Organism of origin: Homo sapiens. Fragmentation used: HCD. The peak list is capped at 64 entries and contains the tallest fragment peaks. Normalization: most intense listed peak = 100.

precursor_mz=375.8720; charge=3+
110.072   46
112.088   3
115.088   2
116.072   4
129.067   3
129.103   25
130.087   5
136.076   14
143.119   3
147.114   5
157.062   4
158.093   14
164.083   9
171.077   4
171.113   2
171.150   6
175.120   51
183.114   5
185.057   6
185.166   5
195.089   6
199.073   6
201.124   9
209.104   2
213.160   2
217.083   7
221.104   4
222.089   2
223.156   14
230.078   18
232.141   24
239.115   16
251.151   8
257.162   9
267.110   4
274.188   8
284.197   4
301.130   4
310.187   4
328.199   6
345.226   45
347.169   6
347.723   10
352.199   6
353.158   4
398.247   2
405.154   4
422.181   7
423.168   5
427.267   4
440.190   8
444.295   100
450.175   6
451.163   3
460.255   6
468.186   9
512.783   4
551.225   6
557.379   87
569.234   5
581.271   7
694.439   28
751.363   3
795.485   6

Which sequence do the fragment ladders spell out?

The precursor appears at m/z 375.8720 with charge 3+; its neutral mass is 1124.594 Da.

From a start of water plus a proton (19.018), the y ions read from the C-terminal end:
y1 175.120: +156.102 = R
y2 274.188: +99.068 = V
y3 345.226: +71.038 = A
y4 444.295: +99.069 = V
y5 557.379: +113.084 = L/I
y6 694.439: +137.060 = H
y7 795.485: +101.046 = T
From the last y ion to the intact peptide (MH+): 330.12 = an unresolved gap

Reading the b ions from the N-terminus, with a proton (1.007) as the start:
b2 217.083: +216.076 = possibly D + T, or E + S (order not shown)
b(n) 569.234: +352.151 = an unresolved gap

Across the two ladders, b 217.083 to the complement of y 795.485: 114.04 = N

Reading, N- to C-terminus: [gap 216.076]NTHLVAVR (unresolved stretches are given as masses). Any L could be I.

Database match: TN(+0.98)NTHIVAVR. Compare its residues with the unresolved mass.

TN(+0.98) weighs 216.075, for the gap of 216.076.
Whole peptide: calculated 1124.594 Da, measured 1124.594.

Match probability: 0.90
Also possible: TNN(+0.98)THIVAVR (prob. 0.05)
Assigned peaks, assuming the first:
175.120	y1
274.188	y2
345.226	y3
444.295	y4
557.379	y5
694.439	y6
347.723	y6(2+)
795.485	y7
398.247	y7(2+)
512.783	y9(2+)
217.083	b2
569.234	b5
158.093	y1-17
257.162	y2-17
328.199	y3-17
427.267	y4-17
199.073	b2-18
551.225	b5-18
143.119	int VA-28
171.113	int VA
185.166	int IV-28
213.160	int IV
221.104	int TH-18
223.156	int HI-28
230.078	int N(+0.98)N
239.115	int TH
251.151	int HI
284.197	int IVA
352.199	int THI
353.158	int NTH
468.186	int N(+0.98)NTH
110.072	H immonium
112.088	R-17 immonium